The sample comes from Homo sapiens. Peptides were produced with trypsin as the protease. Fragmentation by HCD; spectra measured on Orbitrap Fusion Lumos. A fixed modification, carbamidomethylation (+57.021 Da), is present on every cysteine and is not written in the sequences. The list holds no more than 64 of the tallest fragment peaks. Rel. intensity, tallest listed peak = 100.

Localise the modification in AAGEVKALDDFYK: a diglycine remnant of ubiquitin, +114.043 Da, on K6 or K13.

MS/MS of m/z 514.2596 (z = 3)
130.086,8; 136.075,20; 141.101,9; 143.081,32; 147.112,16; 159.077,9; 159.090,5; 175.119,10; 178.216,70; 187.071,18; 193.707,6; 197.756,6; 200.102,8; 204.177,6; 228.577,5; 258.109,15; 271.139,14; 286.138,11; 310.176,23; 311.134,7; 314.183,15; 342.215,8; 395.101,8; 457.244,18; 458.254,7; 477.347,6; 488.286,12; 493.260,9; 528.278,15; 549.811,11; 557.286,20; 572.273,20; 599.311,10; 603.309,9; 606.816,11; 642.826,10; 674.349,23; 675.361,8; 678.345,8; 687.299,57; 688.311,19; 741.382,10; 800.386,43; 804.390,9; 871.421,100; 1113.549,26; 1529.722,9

On the basis of y5 at 687.299, y6 at 800.386 and y7 at 871.421, the site that fits is K6, not K13. The site is K6: AAGEVK(+114.04)ALDDFYK.

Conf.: 0.99
Matched peaks: 130.086 (y1-NH3) | 136.075 (imm Y) | 143.081 (b2) | 147.112 (y1) | 159.077 (int(GE-CO)) | 187.071 (int(GE)) | 200.102 (b3) | 258.109 (int(AGE)) | 286.138 (int(GEV)) | 310.176 (y2) | 311.134 (b4-H2O) | 314.183 (int(K(+114.04)A)) | 342.215 (int(VK(+114.04))) | 457.244 (y3) | 528.278 (int(GEVK(+114.04))) | 557.286 (y8²⁺) | 572.273 (y4) | 606.816 (y9²⁺) | 687.299 (y5) | 741.382 (b7) | 800.386 (y6) | 871.421 (y7) | 1113.549 (y8)